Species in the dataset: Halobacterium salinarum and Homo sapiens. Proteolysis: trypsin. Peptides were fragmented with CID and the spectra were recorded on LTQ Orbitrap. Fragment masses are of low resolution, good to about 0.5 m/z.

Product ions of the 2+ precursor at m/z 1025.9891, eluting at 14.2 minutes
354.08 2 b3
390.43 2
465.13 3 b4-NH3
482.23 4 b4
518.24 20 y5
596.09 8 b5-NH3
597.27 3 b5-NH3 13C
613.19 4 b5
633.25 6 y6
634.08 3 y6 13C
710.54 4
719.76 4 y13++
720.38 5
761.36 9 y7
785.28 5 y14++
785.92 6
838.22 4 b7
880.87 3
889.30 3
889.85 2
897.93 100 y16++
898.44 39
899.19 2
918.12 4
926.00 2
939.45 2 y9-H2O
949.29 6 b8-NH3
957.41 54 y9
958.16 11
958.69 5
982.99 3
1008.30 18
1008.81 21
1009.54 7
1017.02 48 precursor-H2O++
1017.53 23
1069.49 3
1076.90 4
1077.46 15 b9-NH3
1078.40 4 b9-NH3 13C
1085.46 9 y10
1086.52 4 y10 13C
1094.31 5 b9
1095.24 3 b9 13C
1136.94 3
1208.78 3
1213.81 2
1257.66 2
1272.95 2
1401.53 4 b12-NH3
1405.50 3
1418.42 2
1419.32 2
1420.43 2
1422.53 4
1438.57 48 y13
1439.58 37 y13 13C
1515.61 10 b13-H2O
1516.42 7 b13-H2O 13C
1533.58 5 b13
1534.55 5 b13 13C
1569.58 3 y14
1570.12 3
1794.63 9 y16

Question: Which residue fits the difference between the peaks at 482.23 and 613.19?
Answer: The two peaks differ by 130.96; this matches methionine (M), residue mass 131.04.

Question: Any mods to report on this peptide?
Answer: The answer is no.

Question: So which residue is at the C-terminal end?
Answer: R, that is, arginine.

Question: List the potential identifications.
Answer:
  QQPQMPQQQPVQDGASQR (prob. 0.99)

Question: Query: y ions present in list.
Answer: y5, y6, y7, y9, y10, y13, y14 and y16.

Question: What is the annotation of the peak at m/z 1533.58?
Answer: For m/z 1533.58, the assignment is b13: the first 13 residues (QQPQMPQQQPVQD), charge 1+.